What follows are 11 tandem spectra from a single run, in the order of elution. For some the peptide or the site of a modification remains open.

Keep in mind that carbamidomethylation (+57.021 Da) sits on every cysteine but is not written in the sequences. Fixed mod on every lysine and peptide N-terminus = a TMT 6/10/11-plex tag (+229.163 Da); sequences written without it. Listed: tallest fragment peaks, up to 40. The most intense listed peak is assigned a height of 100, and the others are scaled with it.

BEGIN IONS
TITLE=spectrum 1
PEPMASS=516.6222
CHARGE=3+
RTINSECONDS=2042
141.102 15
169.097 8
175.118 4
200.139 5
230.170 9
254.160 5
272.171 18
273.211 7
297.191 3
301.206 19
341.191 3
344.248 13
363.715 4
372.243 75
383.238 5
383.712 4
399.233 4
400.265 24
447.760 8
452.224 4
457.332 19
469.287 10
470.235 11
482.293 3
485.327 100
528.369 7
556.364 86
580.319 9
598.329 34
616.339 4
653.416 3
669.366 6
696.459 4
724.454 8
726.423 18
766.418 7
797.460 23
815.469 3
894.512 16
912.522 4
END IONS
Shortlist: {"NLVPQQAT(+79.97)VIR": "strong, 90%"}
Assignments: 175.118 = y1 | 230.170 = intact tag | 399.233 = y7-H3PO4(2+) | 447.760 = y8-H3PO4(2+) | 528.369 = a3 | 556.364 = b3 | 653.416 = b4 | 797.460 = y7-H3PO4 | 894.512 = y8-H3PO4

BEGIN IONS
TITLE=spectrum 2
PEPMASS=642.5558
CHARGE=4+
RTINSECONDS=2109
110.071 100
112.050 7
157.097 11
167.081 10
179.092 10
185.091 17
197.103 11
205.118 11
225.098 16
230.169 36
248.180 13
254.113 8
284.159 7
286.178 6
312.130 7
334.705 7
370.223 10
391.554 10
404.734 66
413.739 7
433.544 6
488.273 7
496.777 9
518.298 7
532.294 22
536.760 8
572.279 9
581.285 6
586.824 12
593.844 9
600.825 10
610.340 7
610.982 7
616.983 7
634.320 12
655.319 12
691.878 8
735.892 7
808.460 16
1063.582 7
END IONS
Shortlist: {"RGQPAS(+79.97)PSAHM(+15.99)VSHSHSPSVVS": "strong, 90%"}
Assignments: 110.071 = immonium H | 157.097 = int PS-CO | 167.081 = int PS-H2O | 185.091 = int PS | 197.103 = int SH-CO | 205.118 = y2 | 225.098 = int SH | 230.169 = intact tag | 284.159 = int PSV | 286.178 = b3(2+) | 312.130 = int SHS | 334.705 = b4(2+) | 370.223 = b5(2+) | 404.734 = b6-H3PO4(2+) | 433.544 = b10(3+) | 488.273 = y5 | 496.777 = b8-H3PO4(2+) | 532.294 = b9-H3PO4(2+) | 536.760 = b8-H2O(2+) | 572.279 = b9-H2O(2+) | 581.285 = b9(2+) | 600.825 = b10-H3PO4(2+) | 808.460 = b6-H3PO4 | 1063.582 = b9-H3PO4

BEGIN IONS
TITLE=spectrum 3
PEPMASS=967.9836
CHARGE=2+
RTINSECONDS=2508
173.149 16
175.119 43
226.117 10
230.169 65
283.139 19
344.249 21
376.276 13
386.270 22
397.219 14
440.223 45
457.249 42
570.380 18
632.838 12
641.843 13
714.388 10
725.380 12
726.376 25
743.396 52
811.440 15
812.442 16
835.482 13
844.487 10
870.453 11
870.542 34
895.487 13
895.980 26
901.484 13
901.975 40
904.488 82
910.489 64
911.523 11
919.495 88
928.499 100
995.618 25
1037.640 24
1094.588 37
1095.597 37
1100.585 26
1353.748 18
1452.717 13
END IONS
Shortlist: {"RNSSS(+79.97)PVSPASVPGQR": "strong, 85%"}
Assignments: 175.119 = y1 | 230.169 = intact tag | 283.139 = int PGQ | 386.270 = b1 | 397.219 = y8-H2O(2+) | 440.223 = y4-NH3 | 457.249 = y4 | 714.388 = y7 | 743.396 = b5-H3PO4 | 811.440 = y8 | 1094.588 = y11 | 1095.597 = y11 isotope

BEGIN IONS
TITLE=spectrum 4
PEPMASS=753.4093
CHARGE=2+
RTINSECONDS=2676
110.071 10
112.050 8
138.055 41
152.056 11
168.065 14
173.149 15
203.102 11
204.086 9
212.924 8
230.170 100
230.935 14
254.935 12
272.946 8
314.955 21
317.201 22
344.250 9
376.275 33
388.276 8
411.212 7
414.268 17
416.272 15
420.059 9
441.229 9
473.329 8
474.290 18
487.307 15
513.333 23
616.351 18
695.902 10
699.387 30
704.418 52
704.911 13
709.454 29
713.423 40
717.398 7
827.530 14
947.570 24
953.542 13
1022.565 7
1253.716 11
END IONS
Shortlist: {"SVAET(+79.97)PVHK": "very strong, 99%"}
Assignments: 110.071 = immonium H | 230.170 = intact tag | 317.201 = b1 | 376.275 = y1 | 388.276 = a2 | 416.272 = b2 | 487.307 = b3 | 513.333 = y2 | 616.351 = b4 | 699.387 = b5-H3PO4 | 704.418 = p-H3PO4(2+) | 709.454 = y4

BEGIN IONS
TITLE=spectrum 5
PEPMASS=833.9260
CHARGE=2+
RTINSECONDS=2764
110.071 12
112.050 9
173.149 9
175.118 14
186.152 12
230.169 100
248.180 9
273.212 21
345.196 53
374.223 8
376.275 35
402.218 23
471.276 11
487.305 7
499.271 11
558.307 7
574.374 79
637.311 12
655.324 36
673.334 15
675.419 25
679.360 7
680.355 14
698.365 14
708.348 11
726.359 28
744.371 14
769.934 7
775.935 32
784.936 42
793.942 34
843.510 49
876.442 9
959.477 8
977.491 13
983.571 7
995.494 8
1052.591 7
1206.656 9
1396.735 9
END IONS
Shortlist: {"DGPSS(+79.97)APATPTK": "weak, 45%", "DGPSSAPAT(+79.97)PTK": "very weak, 35%", "DGPS(+79.97)SAPATPTK": "very weak, 20%"}
Too few site-determining ions to place the modification firmly.
Assignments, taking the likeliest candidate: 230.169 = intact tag | 345.196 = b1 | 374.223 = a2 | 376.275 = y1 | 402.218 = b2 | 471.276 = a3 | 499.271 = b3 | 574.374 = y3 | 655.324 = b5-H3PO4 | 675.419 = y4 | 726.359 = b6-H3PO4 | 784.936 = p-H3PO4(2+) | 843.510 = y6 | 983.571 = y8-H3PO4 | 995.494 = b9-H3PO4

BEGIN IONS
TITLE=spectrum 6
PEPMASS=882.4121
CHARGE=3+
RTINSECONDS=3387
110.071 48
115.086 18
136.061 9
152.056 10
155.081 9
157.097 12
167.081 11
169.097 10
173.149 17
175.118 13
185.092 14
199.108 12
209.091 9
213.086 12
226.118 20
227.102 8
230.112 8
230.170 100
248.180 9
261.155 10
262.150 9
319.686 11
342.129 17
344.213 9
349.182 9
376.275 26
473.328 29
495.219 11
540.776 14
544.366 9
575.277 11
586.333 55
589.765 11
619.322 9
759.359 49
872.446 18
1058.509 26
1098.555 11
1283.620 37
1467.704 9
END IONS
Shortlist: {"MRS(+79.97)PPGENPSPQGELPSPESSR": "strong, 90%"}
Assignments: 175.118 = y1 | 230.170 = intact tag | 262.150 = y2 | 349.182 = y3 | 495.219 = int PPGEN | 540.776 = b8-H3PO4(2+) | 575.277 = y5 | 586.333 = b3-H3PO4 | 589.765 = b8(2+) | 759.359 = y7 | 872.446 = y8 | 1058.509 = y10 | 1283.620 = y12 | 1467.704 = y14

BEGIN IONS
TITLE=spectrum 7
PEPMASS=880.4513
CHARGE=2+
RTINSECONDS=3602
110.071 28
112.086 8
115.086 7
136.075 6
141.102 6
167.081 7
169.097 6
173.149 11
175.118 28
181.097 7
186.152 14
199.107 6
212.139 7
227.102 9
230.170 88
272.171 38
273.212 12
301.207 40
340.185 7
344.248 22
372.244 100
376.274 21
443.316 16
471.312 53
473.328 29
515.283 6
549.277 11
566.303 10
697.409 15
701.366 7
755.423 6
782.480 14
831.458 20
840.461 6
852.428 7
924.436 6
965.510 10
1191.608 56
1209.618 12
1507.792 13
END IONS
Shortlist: {"AAVPELSAQPAGS(+79.97)PR": "strong, 95%"}
Assignments: 112.086 = immonium R-NH3 | 141.102 = int PA-CO | 169.097 = int PA | 175.118 = y1 | 199.107 = int PE-CO | 227.102 = int PE | 230.170 = intact tag | 272.171 = y2 | 273.212 = a1 | 301.207 = b1 | 340.185 = int PEL | 344.248 = a2 | 372.244 = b2 | 443.316 = a3 | 471.312 = b3 | 566.303 = y6-H3PO4 | 697.409 = b5 | 831.458 = p-H3PO4(2+) | 852.428 = y9-H3PO4 | 965.510 = y10-H3PO4 | 1191.608 = y12-H3PO4

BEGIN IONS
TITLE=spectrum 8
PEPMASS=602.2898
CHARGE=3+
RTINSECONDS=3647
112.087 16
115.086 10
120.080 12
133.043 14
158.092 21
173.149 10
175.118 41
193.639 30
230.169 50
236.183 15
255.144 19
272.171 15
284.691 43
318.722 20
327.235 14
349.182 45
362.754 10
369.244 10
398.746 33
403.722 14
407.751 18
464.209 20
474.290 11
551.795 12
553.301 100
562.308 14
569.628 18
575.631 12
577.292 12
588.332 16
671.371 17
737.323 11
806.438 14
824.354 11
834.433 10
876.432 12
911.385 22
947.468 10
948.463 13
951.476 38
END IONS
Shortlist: {"RLS(+79.97)LDSSCLDSSR": "very strong, 99%"}
Assignments: 112.087 = immonium R-NH3 | 133.043 = immonium C(cam) | 158.092 = y1-NH3 | 175.118 = y1 | 193.639 = b1(2+) | 230.169 = intact tag | 284.691 = b3-H3PO4(2+) | 349.182 = y3 | 398.746 = b5-H3PO4(2+) | 464.209 = y4 | 569.628 = p-H3PO4(3+) | 577.292 = y5 | 737.323 = y6 | 824.354 = y7 | 911.385 = y8

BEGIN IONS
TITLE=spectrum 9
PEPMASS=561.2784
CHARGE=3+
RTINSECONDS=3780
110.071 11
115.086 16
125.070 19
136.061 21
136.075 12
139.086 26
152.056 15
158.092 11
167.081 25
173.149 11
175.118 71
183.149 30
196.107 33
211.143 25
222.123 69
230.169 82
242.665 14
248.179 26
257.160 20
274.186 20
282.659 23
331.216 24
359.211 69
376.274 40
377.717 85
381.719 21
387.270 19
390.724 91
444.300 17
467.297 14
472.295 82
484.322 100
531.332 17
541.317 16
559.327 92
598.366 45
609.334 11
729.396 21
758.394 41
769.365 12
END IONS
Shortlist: {"ELSTS(+79.97)PCNPIVR": "strong, 85%", "ELST(+79.97)SPCNPIVR": "very weak, 15%"}
Too few site-determining ions to place the modification firmly.
Assignments, taking the likeliest candidate: 158.092 = y1-NH3 | 175.118 = y1 | 183.149 = int PI-CO | 211.143 = int PI | 230.169 = intact tag | 242.665 = y4(2+) | 257.160 = y2-NH3 | 274.186 = y2 | 331.216 = a1 | 359.211 = b1 | 387.270 = y3 | 444.300 = a2 | 467.297 = y4-NH3 | 472.295 = b2 | 484.322 = y4 | 531.332 = a3 | 541.317 = b3-H2O | 559.327 = b3 | 598.366 = y5 | 729.396 = b5-H3PO4 | 758.394 = y6

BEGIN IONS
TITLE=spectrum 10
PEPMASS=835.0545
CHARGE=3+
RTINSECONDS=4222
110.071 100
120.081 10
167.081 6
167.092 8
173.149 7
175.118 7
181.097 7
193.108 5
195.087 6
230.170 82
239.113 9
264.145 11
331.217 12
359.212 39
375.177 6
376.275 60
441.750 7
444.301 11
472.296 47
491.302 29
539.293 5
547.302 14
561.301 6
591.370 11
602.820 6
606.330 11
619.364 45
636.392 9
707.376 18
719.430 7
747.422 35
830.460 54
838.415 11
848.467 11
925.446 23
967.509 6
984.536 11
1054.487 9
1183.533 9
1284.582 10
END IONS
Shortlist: {"ELFQT(+79.97)PGHTEESMTDDK": "very strong, 98%"}
Assignments: 110.071 = immonium H | 120.081 = immonium F | 167.092 = int GH-CO | 195.087 = int GH | 230.170 = intact tag | 239.113 = int HT | 331.217 = a1 | 359.212 = b1 | 376.275 = y1 | 444.301 = a2 | 472.296 = b2 | 491.302 = y2 | 561.301 = b8-H3PO4(2+) | 591.370 = a3 | 606.330 = y3 | 619.364 = b3 | 707.376 = y4 | 719.430 = a4 | 747.422 = b4 | 830.460 = b5-H3PO4 | 838.415 = y5 | 925.446 = y6 | 984.536 = b7-H3PO4 | 1054.487 = y7 | 1183.533 = y8 | 1284.582 = y9

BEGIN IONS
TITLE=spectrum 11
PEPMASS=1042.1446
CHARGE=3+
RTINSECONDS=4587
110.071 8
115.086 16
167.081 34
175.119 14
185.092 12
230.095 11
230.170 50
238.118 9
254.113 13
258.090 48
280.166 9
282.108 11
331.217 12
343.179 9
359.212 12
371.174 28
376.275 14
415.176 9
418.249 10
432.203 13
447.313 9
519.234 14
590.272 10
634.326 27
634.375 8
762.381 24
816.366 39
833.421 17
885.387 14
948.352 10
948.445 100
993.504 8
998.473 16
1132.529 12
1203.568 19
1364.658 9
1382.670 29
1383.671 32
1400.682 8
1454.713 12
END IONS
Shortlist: {"TSSEQADPSAPCLAPSSLLS(+79.97)PEASPCR": "very strong, 99%"}
Assignments: 167.081 = int PS-H2O | 175.119 = y1 | 185.092 = int PS | 230.095 = int PC-CO | 230.170 = intact tag | 258.090 = int PC | 331.217 = b1 | 371.174 = int PCL | 415.176 = y3-NH3 | 418.249 = b2 | 432.203 = y3 | 519.234 = y4 | 590.272 = y5 | 634.326 = b4 | 762.381 = b5 | 816.366 = y7 | 833.421 = b6 | 885.387 = y8-H3PO4 | 948.445 = b7 | 998.473 = y9-H3PO4 | 1132.529 = b9 | 1203.568 = b10 | 1382.670 = y13-H3PO4 | 1383.671 = y13-H3PO4 isotope

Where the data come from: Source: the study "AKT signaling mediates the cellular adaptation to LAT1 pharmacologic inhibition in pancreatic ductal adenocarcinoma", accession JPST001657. Organism(s): Homo sapiens. Cell lysates digested, labelled with tandem mass tags, phosphopeptides enriched by immobilized metal affinity chromatography (stepwise elution fractions); LC-MS/MS on a Q Exactive with MS2-based TMT quantitation. Protein digestion was performed with trypsin. Acquisition was done on Q Exactive.